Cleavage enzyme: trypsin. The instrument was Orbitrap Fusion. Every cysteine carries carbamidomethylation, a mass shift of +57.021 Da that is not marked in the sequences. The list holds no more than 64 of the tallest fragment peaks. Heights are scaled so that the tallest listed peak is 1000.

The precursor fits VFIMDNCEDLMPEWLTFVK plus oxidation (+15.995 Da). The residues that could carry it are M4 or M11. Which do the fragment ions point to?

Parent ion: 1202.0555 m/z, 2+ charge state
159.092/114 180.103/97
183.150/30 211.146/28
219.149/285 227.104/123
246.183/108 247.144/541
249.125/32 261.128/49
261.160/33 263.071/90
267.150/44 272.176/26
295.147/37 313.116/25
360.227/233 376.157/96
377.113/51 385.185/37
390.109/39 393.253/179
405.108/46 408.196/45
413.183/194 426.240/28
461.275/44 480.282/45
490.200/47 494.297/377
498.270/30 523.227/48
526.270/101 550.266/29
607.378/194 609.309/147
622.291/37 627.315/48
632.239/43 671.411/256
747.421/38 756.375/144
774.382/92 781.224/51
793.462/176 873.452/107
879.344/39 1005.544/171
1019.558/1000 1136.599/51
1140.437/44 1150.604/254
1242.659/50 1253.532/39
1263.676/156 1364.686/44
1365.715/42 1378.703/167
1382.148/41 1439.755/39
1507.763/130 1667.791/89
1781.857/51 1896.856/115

The modification sits at M4, so the peptide is VFIM(ox)DNCEDLMPEWLTFVK. Modification at M4 explains y9 at 1150.604, y10 at 1263.676 and y11 at 1378.703; modification at M11 does not.

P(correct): 0.99
Peak annotations:
W immonium 159.09
a2 219.15
internal PE 227.10
y2 246.18
b2 247.14
internal TF 249.13
internal IM(ox) 261.13
internal FI 261.16
internal M(ox)D 263.07
b3 360.23
internal IM(ox)D 376.16
internal M(ox)DN 377.11
internal DNC 390.11
y3 393.25
internal CED 405.11
internal FIM(ox) 408.20
internal PEW 413.18
internal LTFV 461.28
internal IM(ox)DN 490.20
y4 494.30
internal FIM(ox)D 523.23
internal PEWL 526.27
y5 607.38
b5 622.29
internal PEWLT 627.32
internal PEWLTF 774.38
y6 793.46
b7-NH3 879.34
y8 1019.56
b9 1140.44
y9 1150.60
b10 1253.53
y10 1263.68
y11 1378.70
y12 1507.76
y13 1667.79
y14 1781.86
y15 1896.86